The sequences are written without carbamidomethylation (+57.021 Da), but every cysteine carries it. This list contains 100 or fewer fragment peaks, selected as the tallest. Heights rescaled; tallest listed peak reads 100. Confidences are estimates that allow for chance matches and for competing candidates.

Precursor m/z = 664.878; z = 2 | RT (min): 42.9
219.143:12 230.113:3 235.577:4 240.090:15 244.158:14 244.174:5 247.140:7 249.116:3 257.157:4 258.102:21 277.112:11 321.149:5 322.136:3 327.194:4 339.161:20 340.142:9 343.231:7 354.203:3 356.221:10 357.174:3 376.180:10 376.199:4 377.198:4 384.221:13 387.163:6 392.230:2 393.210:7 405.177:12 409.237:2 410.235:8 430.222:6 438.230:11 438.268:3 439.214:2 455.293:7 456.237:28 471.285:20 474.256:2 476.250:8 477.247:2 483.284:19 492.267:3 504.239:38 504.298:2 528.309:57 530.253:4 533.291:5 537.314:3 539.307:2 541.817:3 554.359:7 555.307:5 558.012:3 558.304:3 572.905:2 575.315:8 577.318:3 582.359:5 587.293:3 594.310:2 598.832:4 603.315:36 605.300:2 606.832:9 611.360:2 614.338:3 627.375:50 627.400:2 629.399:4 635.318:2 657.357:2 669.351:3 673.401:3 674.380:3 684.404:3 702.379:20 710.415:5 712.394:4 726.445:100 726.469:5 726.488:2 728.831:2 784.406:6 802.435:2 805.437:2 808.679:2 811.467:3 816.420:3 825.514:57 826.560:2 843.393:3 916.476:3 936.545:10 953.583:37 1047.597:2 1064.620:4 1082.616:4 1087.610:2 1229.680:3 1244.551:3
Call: VFEQVVVGGAVPK (0.99)
Mods: none
Theoretical neutral mass: 1327.7500 Da
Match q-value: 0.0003
Precursor neutral mass: 1327.741 Da
Termini: one end was not made by the enzyme
Residues whose order the peaks leave open: G9-A10, V11-K13
What each peak is: 726.445 y8, 528.309 y6, 825.514 y9, 627.375 y7, 504.239 b4, 953.583 y10, 603.315 b5, 702.379 b6, 339.161 int EQV-H2O, 471.285 y5, 219.143 a2, 405.177 int FEQ, 936.545 y10-NH3, 376.180 b3, 606.832 y12-NH3++, 575.315 a5, 476.250 a4, 247.140 b2, 343.231 y3, 387.163 int FEQ-H2O, 784.406 b7-NH3, 533.291 y11-NH3++, 1082.616 y11, 1064.620 y11-H2O, 674.380 a6, 357.174 int EQV, 1229.680 y12, 541.817 y11++

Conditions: Protease: trypsin.